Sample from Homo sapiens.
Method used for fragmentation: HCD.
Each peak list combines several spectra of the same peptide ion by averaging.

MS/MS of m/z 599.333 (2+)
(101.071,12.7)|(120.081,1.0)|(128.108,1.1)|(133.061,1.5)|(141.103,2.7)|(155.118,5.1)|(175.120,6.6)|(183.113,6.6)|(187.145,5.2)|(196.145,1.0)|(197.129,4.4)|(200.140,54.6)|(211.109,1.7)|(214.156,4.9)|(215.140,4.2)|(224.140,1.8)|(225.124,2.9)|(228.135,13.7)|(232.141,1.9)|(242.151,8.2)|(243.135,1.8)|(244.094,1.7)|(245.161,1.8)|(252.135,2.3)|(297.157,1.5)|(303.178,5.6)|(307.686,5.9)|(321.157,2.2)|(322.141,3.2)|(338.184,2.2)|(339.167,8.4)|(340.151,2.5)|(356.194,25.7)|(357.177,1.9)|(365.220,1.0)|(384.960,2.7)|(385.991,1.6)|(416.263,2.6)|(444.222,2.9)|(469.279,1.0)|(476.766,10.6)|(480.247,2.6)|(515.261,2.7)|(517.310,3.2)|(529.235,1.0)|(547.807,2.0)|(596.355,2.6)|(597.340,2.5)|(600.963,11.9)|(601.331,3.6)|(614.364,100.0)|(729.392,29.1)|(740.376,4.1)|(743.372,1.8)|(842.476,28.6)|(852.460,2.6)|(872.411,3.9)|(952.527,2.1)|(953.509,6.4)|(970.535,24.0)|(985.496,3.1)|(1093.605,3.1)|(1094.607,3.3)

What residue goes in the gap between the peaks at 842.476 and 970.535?
The separation is 128.059, consistent with glutamine (Q) at residue mass 128.059.

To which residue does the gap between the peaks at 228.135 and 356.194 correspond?
The spacing of 128.059 matches glutamine (Q), whose residue mass is 128.059.

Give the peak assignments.
y1: 175.120
y2: 303.178
y3: 416.263
y4: 517.310
y5: 614.364
y5^2+: 307.686
y6: 729.392
y7: 842.476
y8: 970.535
b2: 228.135
b3: 356.194
b4: 469.279
y5-H2O: 596.355
y5-NH3: 597.340
y8-H2O: 952.527
y8-NH3: 953.509
y8-H2O^2+: 476.766
b2-NH3: 211.109
b3-H2O: 338.184
b3-NH3: 339.167
a2: 200.140
TI-CO internal: 187.145
TI-H2O internal: 197.129
LQ-CO internal: 214.156
TI internal: 215.140
LQ internal: 242.151
QID internal: 357.177
imm. Q: 101.071

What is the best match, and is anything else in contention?
NLQIDPTIQR
Probability: 99%

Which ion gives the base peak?
m/z 614.364: y5, the last 5 residues (PTIQR), charge 1+.

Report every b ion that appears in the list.
b2, b3 and b4.

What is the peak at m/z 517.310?
m/z 517.310, ion y4, the last 4 residues (TIQR), charge 1+.

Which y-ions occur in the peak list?
y1, y2, y3, y4, y5, y6, y7 and y8.